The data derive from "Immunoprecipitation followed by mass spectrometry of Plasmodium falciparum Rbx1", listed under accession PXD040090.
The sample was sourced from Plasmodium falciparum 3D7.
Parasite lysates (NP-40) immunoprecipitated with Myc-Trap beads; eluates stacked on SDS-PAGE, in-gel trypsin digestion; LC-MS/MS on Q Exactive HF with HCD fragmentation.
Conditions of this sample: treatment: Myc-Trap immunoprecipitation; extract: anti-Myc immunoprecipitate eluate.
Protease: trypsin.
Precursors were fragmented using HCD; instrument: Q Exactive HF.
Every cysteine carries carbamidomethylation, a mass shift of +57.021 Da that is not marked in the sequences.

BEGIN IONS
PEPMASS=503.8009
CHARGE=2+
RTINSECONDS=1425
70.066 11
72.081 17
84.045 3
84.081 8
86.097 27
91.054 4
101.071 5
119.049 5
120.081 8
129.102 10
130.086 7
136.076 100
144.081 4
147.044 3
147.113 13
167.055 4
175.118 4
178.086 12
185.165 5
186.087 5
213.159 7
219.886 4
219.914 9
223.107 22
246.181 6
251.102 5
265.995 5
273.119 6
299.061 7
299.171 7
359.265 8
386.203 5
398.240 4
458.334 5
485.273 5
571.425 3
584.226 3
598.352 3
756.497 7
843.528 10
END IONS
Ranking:
* YSGQLVLVK 99%
PTMs: none
Molecular formula: C47H79N11O13
Theoretical neutral mass: 1005.5859 Da
Precursor error: +1.4 ppm
Share of listed intensity explained: 76%
Protein match: DNA-(apurinic or apyrimidinic site) endonuclease (APE1, O97240)
Taxon: Plasmodium falciparum
Order taken from the database: G3-L5
Identified fragments:
imm. V	72.081
imm. Q-NH3	84.045
imm. K-NH3	84.081
imm. L/I	86.097
imm. Q	101.071
y1-H2O	129.102
y1-NH3	130.086
imm. Y	136.076
y1	147.113
int. LV-CO	185.165
int. GQ	186.087
int. LV	213.159
a2	223.107
y2	246.181
b2	251.102
int. SGQ	273.119
int. GQL	299.171
y3	359.265
int. SGQL	386.203
int. GQLV	398.240
y4	458.334
y7	756.497
y8	843.528